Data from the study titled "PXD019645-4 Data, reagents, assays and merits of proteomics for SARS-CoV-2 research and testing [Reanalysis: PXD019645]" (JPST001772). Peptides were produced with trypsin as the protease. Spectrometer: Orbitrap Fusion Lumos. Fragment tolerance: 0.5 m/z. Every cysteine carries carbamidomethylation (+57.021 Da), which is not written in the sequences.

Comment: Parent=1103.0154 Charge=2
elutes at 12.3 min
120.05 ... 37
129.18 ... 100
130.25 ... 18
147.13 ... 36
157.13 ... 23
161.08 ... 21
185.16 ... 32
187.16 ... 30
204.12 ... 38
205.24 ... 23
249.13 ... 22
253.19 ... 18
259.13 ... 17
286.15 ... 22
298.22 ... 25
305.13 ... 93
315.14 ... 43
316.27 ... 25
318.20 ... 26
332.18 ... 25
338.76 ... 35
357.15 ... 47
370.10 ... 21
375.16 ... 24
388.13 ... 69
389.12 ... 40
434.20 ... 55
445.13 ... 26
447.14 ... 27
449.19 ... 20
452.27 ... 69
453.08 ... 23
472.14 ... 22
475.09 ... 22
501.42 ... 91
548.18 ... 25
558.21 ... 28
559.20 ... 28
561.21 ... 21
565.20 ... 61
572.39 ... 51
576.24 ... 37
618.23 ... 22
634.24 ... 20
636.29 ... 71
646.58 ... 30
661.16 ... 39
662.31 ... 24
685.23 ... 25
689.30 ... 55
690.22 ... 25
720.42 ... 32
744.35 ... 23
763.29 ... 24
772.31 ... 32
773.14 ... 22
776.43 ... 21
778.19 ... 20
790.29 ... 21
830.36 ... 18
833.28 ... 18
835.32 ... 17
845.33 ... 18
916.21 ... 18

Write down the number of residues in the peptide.
20 amino acid residues.

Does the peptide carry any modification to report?
Yes, oxidation on M17.

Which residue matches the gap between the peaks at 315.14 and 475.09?
They sit 159.95 apart, and that matches cysteine (C) with carbamidomethylation (residue mass 160.03).

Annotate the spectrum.
120.05 (imm(F)); 129.18 (y1-H2O); 147.13 (y1); 204.12 (y2); 305.13 (y3); 315.14 (b3); 447.14 (a4); 452.27 (y4); 453.08 (y4 M+1); 475.09 (b4); 548.18 (a5); 558.21 (b5-H2O); 565.20 (y5); 576.24 (b5); 636.29 (y6); 689.30 (b6); 690.22 (b6 M+1); 772.31 (b7-H2O); 790.29 (b7)

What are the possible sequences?
KADCTITMADSDFLALM[Oxidation]TGK - 99%